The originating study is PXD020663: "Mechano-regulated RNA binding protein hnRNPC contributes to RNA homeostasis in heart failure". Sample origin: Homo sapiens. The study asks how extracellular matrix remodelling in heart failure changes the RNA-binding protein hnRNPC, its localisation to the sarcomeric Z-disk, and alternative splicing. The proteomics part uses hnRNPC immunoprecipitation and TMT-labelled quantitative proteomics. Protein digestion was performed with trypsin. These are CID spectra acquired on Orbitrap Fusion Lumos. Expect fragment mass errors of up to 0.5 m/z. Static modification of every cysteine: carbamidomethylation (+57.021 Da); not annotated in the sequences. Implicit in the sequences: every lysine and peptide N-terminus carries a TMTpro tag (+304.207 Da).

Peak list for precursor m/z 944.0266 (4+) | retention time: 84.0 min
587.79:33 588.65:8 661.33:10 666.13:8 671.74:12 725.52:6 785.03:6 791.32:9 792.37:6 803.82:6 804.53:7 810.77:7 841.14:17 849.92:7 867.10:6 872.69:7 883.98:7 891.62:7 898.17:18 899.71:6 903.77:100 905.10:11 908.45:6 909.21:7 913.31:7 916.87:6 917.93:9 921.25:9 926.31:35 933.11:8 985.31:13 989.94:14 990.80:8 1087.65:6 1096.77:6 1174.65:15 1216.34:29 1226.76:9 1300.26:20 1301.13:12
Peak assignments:
ion	m/z
y9^2	841.14
y11^2 +PS	933.11
y17^2	1216.34
b4	804.53
b7 +P[+15.9949]PC	1174.65
b7^2	587.79
b11^2	785.03
b13^2 +LL	898.17
b14^2 +G	926.31
b18^2	1096.77
b20^2 +FL	1226.76
b18-18^2	1087.65
b21^2 or y19^2	1300.26
Top candidate: THTCP[+15.9949]PCPAPELLGGPSVFLFPPKPK (0.10); or THTCPP[+15.9949]CPAPELLGGPSVFLFPPKPK (0.10); or THTCPPCP[+15.9949]APELLGGPSVFLFPPKPK (0.10)